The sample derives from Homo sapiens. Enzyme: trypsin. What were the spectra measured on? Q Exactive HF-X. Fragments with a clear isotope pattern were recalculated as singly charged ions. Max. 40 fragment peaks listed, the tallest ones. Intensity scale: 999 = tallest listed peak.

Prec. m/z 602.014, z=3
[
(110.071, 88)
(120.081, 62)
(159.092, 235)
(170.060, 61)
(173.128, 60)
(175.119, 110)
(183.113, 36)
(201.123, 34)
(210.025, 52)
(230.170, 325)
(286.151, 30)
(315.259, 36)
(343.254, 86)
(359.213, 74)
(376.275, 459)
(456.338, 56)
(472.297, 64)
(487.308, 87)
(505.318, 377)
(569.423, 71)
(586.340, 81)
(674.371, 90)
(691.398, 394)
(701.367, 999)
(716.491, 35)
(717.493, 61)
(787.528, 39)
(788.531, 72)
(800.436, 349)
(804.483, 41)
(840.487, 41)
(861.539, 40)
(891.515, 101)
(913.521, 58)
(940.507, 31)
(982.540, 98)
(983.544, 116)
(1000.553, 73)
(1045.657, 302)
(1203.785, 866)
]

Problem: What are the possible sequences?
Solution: (tmt)-ELNDVISIWEK(tmt) - 99%

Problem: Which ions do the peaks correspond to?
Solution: 159.09 imm(W) | 173.13 int. IS-CO | 183.11 int. IS-H2O | 201.12 int. IS | 230.17 cleaved tag | 359.21 b1 | 376.28 y1 | 472.30 b2 | 487.31 y2-H2O | 505.32 y2 | 586.34 b3 | 674.37 y3-NH3 | 691.40 y3 | 701.37 b4 | 800.44 b5 | 804.48 y4 | 891.52 y5 | 913.52 b6 | 982.54 b7-H2O | 983.54 b7-H2O isotope | 1000.55 b7

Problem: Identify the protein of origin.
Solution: Golgin subfamily A member 4 (GOLGA4, Q13439), residues 1039 to 1049.

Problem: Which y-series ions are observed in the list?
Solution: y1, y2, y3, y4 and y5.